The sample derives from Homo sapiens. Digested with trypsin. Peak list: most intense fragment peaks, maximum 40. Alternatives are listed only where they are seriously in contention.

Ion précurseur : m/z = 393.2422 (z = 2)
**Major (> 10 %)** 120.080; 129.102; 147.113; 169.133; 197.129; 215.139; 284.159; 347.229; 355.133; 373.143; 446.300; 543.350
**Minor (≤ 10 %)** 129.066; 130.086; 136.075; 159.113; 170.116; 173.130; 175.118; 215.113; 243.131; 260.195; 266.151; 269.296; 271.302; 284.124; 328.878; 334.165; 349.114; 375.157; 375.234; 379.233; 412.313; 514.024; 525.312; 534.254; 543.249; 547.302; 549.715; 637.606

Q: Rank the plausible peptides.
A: EIPVSIK
Assignment confidence: 99%
Alternative assignments: none

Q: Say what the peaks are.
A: 129.102 [y1-H2O], 130.086 [y1-NH3], 147.113 [y1], 169.133 [PV-CO internal], 197.129 [PV internal], 215.139 [a2], 243.131 [b2], 260.195 [y2], 266.151 [PVS-H2O internal], 284.159 [PVS internal], 347.229 [y3], 446.300 [y4], 543.350 [y5]

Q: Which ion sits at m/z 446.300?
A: Peak at m/z 446.300, assigned y4: the last 4 residues (VSIK), charge 1+.